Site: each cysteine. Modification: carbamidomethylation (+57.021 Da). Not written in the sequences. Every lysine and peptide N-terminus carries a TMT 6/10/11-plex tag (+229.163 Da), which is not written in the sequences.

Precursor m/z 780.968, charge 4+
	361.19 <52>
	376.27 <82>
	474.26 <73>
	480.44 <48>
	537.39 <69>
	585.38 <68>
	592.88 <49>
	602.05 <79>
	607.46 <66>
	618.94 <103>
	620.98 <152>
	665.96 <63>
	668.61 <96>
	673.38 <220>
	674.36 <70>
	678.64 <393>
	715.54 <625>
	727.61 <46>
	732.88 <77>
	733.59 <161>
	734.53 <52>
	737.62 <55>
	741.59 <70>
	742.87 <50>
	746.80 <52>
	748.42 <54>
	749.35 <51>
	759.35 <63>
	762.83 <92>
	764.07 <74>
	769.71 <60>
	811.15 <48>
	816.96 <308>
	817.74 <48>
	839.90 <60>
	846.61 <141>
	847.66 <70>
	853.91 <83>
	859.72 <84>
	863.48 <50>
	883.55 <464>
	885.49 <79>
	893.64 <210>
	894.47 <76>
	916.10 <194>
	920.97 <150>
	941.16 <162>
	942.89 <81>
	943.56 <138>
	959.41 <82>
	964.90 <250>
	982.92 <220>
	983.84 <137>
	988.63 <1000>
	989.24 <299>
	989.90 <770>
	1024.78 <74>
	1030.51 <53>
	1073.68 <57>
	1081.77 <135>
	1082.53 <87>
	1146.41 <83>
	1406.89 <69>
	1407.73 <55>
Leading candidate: MLAQPLKDSDVEVYNIIKK (confidence 0.99)
PTMs: only the fixed ones
Calculated monoisotopic mass: 3119.8440 Da
Bond coverage: 13 of 18
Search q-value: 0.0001
From protein: Serine hydroxymethyltransferase, cytosolic (SHMT1, P34896)
Measured neutral mass: 3119.843 Da
Stretches of unproven order: P5-K7, S9-E12
Matched peaks: 376.27 -> y1; 733.59 -> y2; 846.61 -> y3; 480.44 -> y4++; 1073.68 -> y5; 537.39 -> y5++; 618.94 -> y6++; 668.61 -> y7++; 941.16 -> y12++; 816.96 -> y15+++; 859.72 -> y16+++; 920.97 -> y18+++; 361.19 -> b1; 474.26 -> b2; 673.38 -> b4; 620.98 -> b7++; 678.64 -> b8++; 893.64 -> b12++; 942.89 -> b13++; 1024.78 -> b14++; 1081.77 -> b15++; 916.10 -> b18+++; 715.54 -> y2-H2O; 883.55 -> b6 or y11++; 674.36 -> b4 M+1; 734.53 -> y2 M+1; 847.66 -> y3 M+1

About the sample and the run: This one is from Homo sapiens. Sample conditions: fraction: 5. For digestion, trypsin was used. Spectra were recorded on Orbitrap Fusion Lumos using CID fragmentation. The fragment scans are low resolution (about ±0.5 m/z).